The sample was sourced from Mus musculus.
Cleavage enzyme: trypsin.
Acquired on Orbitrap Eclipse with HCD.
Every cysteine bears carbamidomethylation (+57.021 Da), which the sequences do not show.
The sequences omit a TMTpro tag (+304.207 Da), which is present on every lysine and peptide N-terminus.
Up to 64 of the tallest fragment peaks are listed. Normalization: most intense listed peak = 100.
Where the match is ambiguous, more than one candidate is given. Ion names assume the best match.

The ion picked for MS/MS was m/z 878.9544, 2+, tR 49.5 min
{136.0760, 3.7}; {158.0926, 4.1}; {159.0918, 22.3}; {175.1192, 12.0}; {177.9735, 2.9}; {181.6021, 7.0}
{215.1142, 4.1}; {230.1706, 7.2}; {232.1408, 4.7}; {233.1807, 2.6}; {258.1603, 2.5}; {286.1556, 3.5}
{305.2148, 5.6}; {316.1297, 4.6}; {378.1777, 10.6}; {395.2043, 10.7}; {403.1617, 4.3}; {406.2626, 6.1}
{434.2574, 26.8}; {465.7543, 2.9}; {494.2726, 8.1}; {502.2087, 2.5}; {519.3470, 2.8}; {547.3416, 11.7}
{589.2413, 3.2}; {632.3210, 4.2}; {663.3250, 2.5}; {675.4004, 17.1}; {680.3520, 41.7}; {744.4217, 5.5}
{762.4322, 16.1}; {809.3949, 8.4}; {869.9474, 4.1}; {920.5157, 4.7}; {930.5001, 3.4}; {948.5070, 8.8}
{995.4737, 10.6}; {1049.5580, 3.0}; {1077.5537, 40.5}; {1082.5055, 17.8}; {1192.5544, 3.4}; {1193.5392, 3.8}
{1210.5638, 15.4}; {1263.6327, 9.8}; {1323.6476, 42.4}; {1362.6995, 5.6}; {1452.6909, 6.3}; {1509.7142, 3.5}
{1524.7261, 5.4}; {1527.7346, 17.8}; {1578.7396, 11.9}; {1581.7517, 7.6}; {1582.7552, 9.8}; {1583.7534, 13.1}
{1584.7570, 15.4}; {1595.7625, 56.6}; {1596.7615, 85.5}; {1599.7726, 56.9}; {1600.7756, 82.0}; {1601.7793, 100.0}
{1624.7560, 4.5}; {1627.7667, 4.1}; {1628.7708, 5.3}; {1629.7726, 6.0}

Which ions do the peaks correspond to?
175.1192,y1+ +R
232.1408,y2+ +G
395.2043,y3+ +Y
494.2726,y4+ +V
680.3520,y5+ +W
809.3949,y6+ +E
995.4737,y7+ +W
1082.5055,y8+ +S
1210.5638,y9+ +Q
1323.6476,y10+ +L
434.2574,b1+ +E
547.3416,b2+ +L
675.4004,b3+ +Q
762.4322,b4+ +S
948.5070,b5+ +W
1077.5537,b6+ +E
1263.6327,b7+ +W
1362.6995,b8+ +V
158.0926,y1-NH3+
215.1142,y2-NH3+
378.1777,y3-NH3+
663.3250,y5-NH3+
1192.5544,y9-H2O+
1193.5392,y9-NH3+
744.4217,b4-H2O+
930.5001,b5-H2O+
406.2626,a1+
519.3470,a2+
920.5157,a5+
1049.5580,a6+
869.9474,parent-H2O++
258.1603,int WV-CO
286.1556,int WV
316.1297,int WE
403.1617,int SWE
502.2087,int WEW
589.2413,int SWEW
136.0760,imm. Y
159.0918,imm. W
305.2148,tag ion

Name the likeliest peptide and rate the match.
ELQSWEWVYGR - 99%